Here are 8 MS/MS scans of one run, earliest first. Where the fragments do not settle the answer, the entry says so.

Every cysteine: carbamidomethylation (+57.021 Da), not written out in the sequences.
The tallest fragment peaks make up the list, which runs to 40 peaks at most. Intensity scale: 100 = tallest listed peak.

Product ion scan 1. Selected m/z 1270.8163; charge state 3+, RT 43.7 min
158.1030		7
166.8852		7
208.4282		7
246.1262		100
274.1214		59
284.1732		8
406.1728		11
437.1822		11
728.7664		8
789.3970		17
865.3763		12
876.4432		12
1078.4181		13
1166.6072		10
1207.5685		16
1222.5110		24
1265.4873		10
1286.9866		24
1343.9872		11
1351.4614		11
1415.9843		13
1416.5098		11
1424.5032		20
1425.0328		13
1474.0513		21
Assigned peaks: y2 +HK at 284.1732; y7 at 789.3970; y8 +S at 876.4432; y11 +GCE at 1222.5110; y19²⁺ at 1078.4181; y24²⁺ at 1343.9872; b2 +CI at 274.1214; b3 +Y at 437.1822; b6 +QNW at 865.3763; a2 at 246.1262; int YQN at 406.1728
Leading candidate: CIYQNWVCDGEDDCKDNGDEDGCESGPHDVHK (confidence 90%)
Modifications: only the fixed ones
Mass error: -2.3 ppm
Bonds covered: 9 of 31

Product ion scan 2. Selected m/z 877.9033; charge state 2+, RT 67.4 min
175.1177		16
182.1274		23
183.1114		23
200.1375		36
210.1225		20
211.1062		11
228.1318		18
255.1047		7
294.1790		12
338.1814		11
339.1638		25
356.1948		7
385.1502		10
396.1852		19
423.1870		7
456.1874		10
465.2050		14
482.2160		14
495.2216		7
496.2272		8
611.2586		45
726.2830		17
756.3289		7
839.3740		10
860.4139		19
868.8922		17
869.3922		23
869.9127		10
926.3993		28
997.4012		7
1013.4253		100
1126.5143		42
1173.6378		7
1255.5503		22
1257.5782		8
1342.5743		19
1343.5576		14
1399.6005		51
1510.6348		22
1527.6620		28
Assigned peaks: y1 +R at 175.1177; y3 +FC at 482.2160; y4 +E at 611.2586; y5 +D at 726.2830; y6 +I at 839.3740; y7 +S at 926.3993; y8 +S at 1013.4253; y9 +I at 1126.5143; y10 +E at 1255.5503; y11 +S at 1342.5743; y12 +G at 1399.6005; y13 +Q at 1527.6620; b2 +QV at 228.1318; b3 +Q at 356.1948; y13-NH3 at 1510.6348; b2-H2O at 210.1225; b2-NH3 at 211.1062; b3-H2O at 338.1814; b3-NH3 at 339.1638; b4-NH3 at 396.1852; a2 at 200.1375; p-H2O²⁺ at 868.8922; p-NH3²⁺ at 869.3922
Leading candidate: QVQGSEISSIDEFCR (confidence 99%)
Modifications: only the fixed ones
Mass error: -1.2 ppm
Bonds covered: 12 of 14

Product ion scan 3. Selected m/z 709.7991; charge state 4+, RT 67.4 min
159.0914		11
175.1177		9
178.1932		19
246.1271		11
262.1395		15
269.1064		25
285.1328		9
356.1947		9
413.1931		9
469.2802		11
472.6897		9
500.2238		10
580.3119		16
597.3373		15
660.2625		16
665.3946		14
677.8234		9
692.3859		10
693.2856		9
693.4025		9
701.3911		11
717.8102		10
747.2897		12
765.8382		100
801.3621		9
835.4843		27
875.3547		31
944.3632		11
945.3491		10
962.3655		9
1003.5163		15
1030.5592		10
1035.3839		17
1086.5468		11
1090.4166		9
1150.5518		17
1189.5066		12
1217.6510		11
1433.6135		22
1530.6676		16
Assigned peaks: y2 +DK at 262.1395; y7 at 962.3655; y8 +Q at 1090.4166; y9 +V at 1189.5066; y11 +PF at 1433.6135; y12 +P at 1530.6676; y12²⁺ at 765.8382; y13²⁺ +A at 801.3621; b2 +HF at 285.1328; b3 +Q at 413.1931; b4 +S at 500.2238; b5 +C at 660.2625; b6 +S at 747.2897; b7 +Q at 875.3547; b8 +C at 1035.3839; y7-H2O at 944.3632; y7-NH3 at 945.3491; b12-H2O²⁺ at 693.2856; imm W at 159.0914
Leading candidate: HFQSCSQCLSAPPFVQCGWCHDK (confidence 99%)
Modifications: only the fixed ones
Mass error: -3.6 ppm
Bonds covered: 14 of 22

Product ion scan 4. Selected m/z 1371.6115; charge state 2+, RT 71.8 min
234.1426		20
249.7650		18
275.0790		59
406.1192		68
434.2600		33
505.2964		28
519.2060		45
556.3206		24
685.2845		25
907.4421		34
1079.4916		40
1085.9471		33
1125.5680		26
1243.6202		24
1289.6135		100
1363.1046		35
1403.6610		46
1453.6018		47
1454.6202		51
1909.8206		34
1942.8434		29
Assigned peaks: y2 +SK at 234.1426; y4 +TV at 434.2600; y5 +A at 505.2964; y9 at 907.4421; y11 +GD at 1079.4916; y13 +PL at 1289.6135; y14 +N at 1403.6610; b2 +NC at 275.0790; b3 +M at 406.1192; b4 +L at 519.2060; b12 at 1453.6018; p-NH3²⁺ at 1363.1046
Leading candidate: NCMLTTICCGKNPLGDDEASATVSK (confidence 90%)
Modifications: only the fixed ones
Mass error: -1.6 ppm
Bonds covered: 10 of 24

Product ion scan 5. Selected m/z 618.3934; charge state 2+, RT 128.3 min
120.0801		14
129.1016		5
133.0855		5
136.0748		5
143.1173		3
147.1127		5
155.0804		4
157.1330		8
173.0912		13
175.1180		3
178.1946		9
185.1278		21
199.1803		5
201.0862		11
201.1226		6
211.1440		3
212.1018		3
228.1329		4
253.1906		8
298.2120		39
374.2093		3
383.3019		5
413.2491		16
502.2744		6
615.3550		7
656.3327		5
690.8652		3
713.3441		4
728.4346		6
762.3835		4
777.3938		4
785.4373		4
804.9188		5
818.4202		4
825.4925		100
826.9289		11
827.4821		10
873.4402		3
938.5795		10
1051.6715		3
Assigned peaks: y1 +K at 147.1127; y7 at 825.4925; y7²⁺ at 413.2491; y8 +L at 938.5795; b3 +LLA at 298.2120; y1-H2O at 129.1016; a2 at 199.1803; int LA-CO at 157.1330; int LA at 185.1278; int VQ at 228.1329
Leading candidate: LLALVKHVQSK (confidence 45%) / LALLVKHVQSK (confidence 35%)
Two adjacent residues could be the other way round.

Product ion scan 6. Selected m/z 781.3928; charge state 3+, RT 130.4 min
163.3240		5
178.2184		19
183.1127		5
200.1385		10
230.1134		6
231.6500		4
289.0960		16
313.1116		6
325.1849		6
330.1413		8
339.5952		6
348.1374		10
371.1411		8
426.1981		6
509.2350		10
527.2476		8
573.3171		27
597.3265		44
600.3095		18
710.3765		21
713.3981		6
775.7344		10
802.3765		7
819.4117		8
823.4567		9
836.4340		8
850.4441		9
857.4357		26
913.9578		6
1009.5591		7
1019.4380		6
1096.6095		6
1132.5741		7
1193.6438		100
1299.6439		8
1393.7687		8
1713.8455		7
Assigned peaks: y5 at 573.3171; y6 +H at 710.3765; y7 +I at 823.4567; y9 +SV at 1009.5591; y10 +S at 1096.6095; y11 +P at 1193.6438; y11²⁺ at 597.3265; y13 +SI at 1393.7687; b3 +[-17.0265]-QNS at 313.1116; b4 +L at 426.1981; b5 +T at 527.2476; b7 +QF at 802.3765; b5-H2O at 509.2350; int TQ at 230.1134
Leading candidate: [-17.0265]-QNSLTQFM[+15.9949]SIPSSVIHPAMVR (confidence 99%)
Modifications: cyclisation to pyroglutamate on the N-terminus and oxidation on M8
Mass error: +0.3 ppm
Bonds covered: 11 of 20

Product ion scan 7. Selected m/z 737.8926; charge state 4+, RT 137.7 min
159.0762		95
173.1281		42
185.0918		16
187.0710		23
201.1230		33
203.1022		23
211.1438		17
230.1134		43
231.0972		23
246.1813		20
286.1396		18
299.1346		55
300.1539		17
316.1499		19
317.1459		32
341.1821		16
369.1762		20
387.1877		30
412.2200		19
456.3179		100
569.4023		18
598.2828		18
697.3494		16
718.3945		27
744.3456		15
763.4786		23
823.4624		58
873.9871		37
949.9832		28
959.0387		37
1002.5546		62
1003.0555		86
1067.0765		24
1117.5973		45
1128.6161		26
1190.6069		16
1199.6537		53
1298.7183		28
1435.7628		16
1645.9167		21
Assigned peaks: y2 +VK at 246.1813; y4 +PI at 456.3179; y5 +L at 569.4023; y7 +GH at 763.4786; y10 +SFM at 1128.6161; y11 +A at 1199.6537; y12 +V at 1298.7183; y13²⁺ +H at 718.3945; y15 +PL at 1645.9167; y15²⁺ at 823.4624; y16²⁺ +T at 873.9871; y18²⁺ +GL at 959.0387; y19²⁺ +S at 1002.5546; y20²⁺ +E at 1067.0765; y21²⁺ +T at 1117.5973; b2 +TG at 159.0762; b3 +A at 230.1134; b4 +S at 317.1459; b4-H2O at 299.1346; b5-H2O at 412.2200; b7-H2O at 598.2828; b8-H2O at 697.3494; int SI-CO at 173.1281; int DA at 187.0710; int SI at 201.1230; int TE-CO at 203.1022; int PL at 211.1438; int TE at 231.0972; int DAV at 286.1396; int IDA at 300.1539; int SID at 316.1499; int ASID at 387.1877; y19²⁺ 13C at 1003.0555
Leading candidate: TGASIDAVTESGLTPLHVASFMGHLPIVK (confidence 99%)
Modifications: none
Mass error: -2.2 ppm
Bonds covered: 17 of 28

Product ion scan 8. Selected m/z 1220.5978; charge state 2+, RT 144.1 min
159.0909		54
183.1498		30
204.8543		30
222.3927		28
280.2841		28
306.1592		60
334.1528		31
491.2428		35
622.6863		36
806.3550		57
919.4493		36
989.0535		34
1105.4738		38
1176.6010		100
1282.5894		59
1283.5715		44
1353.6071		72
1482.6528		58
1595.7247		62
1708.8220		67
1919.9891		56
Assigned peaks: y4 at 491.2428; y7 +AED at 806.3550; y8 +L at 919.4493; y11 +SEF at 1282.5894; y12 +A at 1353.6071; y13 +E at 1482.6528; y14 +L at 1595.7247; y15 +L at 1708.8220; b2 +WF at 334.1528; a2 at 306.1592; imm W at 159.0909
Leading candidate: WFSTPLLLEASEFLAEDSQEK (confidence 90%)
Modifications: none
Mass error: -1.4 ppm
Bonds covered: 9 of 20

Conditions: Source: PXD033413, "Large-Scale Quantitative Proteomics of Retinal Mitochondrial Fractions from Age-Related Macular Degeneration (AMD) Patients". The sample was obtained from Homo sapiens. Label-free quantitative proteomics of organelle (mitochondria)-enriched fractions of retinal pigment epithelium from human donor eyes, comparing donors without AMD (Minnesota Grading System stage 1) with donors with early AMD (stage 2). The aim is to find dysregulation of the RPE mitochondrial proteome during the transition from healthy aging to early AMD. Experimental condition: material: retinal pigment epithelium, organelle-enriched fraction; clinical group: early AMD (Minnesota Grading System stage 2). The enzyme used for digestion was trypsin. Spectra from Orbitrap Fusion Lumos.